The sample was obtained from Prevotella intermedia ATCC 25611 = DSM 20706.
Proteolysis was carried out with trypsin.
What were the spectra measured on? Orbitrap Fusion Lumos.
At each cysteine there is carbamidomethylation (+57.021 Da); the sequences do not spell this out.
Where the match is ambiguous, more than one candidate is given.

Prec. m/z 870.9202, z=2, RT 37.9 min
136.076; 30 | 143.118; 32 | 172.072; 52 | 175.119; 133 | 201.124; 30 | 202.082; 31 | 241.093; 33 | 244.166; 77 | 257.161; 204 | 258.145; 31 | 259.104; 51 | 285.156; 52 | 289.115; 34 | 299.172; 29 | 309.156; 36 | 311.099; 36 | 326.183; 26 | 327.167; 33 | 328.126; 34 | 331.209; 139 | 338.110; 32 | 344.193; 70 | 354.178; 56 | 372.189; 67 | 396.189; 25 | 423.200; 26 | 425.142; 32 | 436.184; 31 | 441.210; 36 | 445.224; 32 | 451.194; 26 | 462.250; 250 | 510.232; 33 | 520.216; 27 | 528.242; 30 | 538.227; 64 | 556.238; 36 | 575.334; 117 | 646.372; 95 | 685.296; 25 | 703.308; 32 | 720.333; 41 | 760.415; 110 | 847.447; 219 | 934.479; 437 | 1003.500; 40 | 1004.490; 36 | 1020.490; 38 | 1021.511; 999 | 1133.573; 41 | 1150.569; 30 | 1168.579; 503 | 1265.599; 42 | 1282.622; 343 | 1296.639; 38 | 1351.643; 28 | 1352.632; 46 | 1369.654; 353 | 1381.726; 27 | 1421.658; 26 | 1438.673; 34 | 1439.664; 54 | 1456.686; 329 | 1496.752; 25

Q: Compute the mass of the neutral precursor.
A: The value is 1739.826 Da, the product of (m/z − 1.00728) and 2.

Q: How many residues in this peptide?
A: Number of residues: 18.

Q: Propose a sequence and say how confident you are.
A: {"GGGLSSNFSSSNAIMGVR": "99%"}

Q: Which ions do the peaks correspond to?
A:
- y10, 1021.511
- y11, 1168.579
- y9, 934.479
- y13, 1369.654
- y12, 1282.622
- y14, 1456.686
- y4, 462.250
- y8, 847.447
- y2-17, 257.161
- y3, 331.209
- y1, 175.119
- y5, 575.334
- y7, 760.415
- y6, 646.372
- a5, 344.193
- b5, 372.189
- b5-18, 354.178
- y14-17, 1439.664
- b4, 285.156
- b3, 172.072
- y13-17, 1352.632
- y12-17, 1265.599
- b8, 720.333
- y10-18, 1003.500
- y10-17, 1004.490
- b7-17, 556.238
- b6-18, 441.210
- y14-18, 1438.673
- int. SSN, 289.115
- b8-17, 703.308
- y4-17, 445.224
- int. GLS, 258.145
- int. SSNF, 436.184
- int. SN, 202.082
- int. LS, 201.124
- y11-18, 1150.569
- int. NAI, 299.172
- y13-18, 1351.643
Apparently also in the isolation window: RVSWYAEQLYISPK [z=2] - y2 244.166, b8 1020.490, b9 1133.573, b10 1296.639, b12 1496.752